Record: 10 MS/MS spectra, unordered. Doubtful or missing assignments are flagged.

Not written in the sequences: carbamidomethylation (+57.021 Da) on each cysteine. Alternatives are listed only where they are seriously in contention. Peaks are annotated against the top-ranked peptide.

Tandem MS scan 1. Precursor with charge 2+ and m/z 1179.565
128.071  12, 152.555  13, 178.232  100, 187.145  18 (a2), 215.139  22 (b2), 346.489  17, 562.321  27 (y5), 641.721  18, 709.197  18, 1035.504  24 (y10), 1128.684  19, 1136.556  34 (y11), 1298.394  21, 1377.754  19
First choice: TIIDTAEESYVTGSVDDSITNK
Probability correct: 0.60
Runners-up: something else (prob. 0.40)

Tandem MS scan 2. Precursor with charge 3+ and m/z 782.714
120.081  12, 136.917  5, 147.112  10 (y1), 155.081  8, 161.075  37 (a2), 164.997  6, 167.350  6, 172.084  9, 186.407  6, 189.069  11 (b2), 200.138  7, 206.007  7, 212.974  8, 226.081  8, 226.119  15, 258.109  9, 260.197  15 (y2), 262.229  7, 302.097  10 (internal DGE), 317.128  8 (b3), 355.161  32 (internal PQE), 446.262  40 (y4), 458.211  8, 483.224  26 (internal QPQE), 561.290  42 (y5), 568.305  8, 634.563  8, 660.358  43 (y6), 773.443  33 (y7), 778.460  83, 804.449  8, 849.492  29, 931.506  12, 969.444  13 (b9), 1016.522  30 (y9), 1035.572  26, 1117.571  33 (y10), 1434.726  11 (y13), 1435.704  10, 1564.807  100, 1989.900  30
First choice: GMQPQEQLGPYTNELVDGEIK
Probability correct: 0.99
Runners-up: none in contention
Backbone bonds with an ion: 12 of 20
Species: Trichoplusia ni
Order not fixed by the main ion series: G1-M2, P4-L8, P10-Y11, N13-E14, G18-E19

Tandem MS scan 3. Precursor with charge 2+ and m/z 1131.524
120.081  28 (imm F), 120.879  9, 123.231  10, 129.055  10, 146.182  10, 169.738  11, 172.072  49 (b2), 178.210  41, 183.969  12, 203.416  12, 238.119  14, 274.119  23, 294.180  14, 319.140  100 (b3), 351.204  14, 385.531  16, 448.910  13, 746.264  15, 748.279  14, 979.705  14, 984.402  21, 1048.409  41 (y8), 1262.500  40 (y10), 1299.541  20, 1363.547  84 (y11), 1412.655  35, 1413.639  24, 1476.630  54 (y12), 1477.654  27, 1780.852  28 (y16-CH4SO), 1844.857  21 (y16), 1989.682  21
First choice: GNFVGPTILTDVSTNM[+15.9949]ECYK
Probability correct: 0.90
Runners-up: none in contention
Backbone bonds with an ion: 7 of 19
Species: Trichoplusia ni
Order not fixed by the main ion series: G1-N2, G5-I8, D11-V12, S13-K20

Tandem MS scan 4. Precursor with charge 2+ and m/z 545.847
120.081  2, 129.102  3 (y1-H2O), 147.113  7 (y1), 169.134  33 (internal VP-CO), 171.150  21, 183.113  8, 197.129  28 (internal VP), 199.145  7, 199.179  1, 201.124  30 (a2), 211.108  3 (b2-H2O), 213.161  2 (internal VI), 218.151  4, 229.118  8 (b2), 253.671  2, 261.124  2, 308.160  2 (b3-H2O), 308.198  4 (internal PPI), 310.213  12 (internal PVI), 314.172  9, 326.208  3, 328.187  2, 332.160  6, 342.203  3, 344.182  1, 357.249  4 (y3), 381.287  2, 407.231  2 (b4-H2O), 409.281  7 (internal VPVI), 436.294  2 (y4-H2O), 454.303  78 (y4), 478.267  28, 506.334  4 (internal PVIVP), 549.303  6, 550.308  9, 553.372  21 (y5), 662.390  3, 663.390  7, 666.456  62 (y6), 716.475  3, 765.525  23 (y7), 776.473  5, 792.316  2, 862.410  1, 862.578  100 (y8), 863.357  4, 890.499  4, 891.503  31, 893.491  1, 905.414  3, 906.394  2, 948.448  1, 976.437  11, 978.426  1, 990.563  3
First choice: EVPVIVPPIK
Probability correct: 0.99
Runners-up: none in contention
Backbone bonds with an ion: 7 of 9
Species: Trichoplusia ni
Order not fixed by the main ion series: E1-V2, P8-I9

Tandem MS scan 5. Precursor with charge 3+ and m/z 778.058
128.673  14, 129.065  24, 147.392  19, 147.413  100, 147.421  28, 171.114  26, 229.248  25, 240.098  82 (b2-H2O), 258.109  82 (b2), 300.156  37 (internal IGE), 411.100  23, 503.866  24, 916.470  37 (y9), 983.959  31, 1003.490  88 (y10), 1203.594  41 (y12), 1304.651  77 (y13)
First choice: EQIGELLNMTSLSGYAHGQVGK
Probability correct: 0.60
Runners-up: something else (prob. 0.40)

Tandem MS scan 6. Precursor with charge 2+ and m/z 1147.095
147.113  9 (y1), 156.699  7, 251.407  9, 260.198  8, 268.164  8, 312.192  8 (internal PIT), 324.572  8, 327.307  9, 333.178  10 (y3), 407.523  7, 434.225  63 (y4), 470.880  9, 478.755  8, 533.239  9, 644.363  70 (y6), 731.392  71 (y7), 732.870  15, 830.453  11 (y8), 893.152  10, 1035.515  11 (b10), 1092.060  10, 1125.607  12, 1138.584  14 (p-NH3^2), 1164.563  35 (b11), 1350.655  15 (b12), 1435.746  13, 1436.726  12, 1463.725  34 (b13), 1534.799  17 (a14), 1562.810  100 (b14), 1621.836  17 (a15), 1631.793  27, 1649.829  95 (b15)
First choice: ARPQPTPASEEWLVSPITGEK
Probability correct: 0.90
Runners-up: none in contention
Backbone bonds with an ion: 9 of 20
Order not fixed by the main ion series: A1-E10, P16-I17, G19-E20

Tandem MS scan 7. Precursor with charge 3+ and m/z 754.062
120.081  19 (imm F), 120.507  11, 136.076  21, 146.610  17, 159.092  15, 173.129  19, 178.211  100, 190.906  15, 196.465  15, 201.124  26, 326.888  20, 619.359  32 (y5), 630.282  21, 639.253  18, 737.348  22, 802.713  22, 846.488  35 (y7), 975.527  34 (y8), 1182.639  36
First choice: IEDDVLITETGVENLTFVPR
Probability correct: 0.60
Runners-up: something else (prob. 0.40)

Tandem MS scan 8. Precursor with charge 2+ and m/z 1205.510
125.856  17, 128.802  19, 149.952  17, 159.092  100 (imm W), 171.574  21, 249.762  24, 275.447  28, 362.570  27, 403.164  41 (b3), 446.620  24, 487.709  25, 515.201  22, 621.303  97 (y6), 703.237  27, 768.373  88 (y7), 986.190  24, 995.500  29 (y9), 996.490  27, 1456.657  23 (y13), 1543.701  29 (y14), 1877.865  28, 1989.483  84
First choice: WTDMGEFSCEATNIFGSQMAK
Probability correct: 0.90
Runners-up: none in contention
Backbone bonds with an ion: 6 of 20
Species: Trichoplusia ni
Order not fixed by the main ion series: W1-D3, M4-F7, C9-T12, N13-I14, G16-K21

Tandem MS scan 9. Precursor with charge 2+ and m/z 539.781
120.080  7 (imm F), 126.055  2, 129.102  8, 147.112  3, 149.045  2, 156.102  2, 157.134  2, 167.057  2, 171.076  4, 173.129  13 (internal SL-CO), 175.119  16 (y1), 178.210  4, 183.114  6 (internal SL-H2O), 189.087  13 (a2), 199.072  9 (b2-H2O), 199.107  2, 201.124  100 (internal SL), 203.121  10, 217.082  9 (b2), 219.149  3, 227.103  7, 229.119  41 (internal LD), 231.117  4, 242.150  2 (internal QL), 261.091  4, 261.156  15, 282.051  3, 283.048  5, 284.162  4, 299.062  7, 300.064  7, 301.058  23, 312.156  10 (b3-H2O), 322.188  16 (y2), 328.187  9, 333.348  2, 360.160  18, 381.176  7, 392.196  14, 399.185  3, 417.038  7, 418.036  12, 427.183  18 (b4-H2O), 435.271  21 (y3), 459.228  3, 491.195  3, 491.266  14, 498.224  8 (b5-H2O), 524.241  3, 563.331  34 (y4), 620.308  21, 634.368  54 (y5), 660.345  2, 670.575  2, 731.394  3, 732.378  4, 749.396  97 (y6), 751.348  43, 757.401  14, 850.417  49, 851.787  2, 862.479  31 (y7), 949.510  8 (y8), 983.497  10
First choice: ESLDAQLFR
Probability correct: 0.99
Runners-up: none in contention
Backbone bonds with an ion: 8 of 8
Species: Trichoplusia ni
Order not fixed by the main ion series: none

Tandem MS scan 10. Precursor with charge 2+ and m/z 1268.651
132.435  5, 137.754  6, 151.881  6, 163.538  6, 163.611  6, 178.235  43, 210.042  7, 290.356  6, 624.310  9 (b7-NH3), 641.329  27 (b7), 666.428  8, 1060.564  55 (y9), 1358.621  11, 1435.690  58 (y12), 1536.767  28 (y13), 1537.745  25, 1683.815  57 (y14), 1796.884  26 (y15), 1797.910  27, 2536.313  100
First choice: VAGDLGQVLFTPYDIRDEESIAK
Probability correct: 0.85
Runners-up: VAGDLGQVLFTPYDLRDEESIAK (prob. 0.05)
Backbone bonds with an ion: 6 of 22
Order not fixed by the main ion series: V1-Q7, P12-D14, I15-K23

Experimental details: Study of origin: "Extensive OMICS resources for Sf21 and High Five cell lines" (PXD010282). Organisms in this study: Spodoptera frugiperda and Trichoplusia ni. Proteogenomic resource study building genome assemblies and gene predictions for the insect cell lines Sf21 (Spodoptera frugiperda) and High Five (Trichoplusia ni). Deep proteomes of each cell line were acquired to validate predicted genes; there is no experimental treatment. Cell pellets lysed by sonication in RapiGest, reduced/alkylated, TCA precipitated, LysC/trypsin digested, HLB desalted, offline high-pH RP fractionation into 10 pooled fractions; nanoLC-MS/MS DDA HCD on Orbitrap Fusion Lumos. The protease here was trypsin. Fragment peaks have been charge-reduced to 1+ wherever their charge could be determined.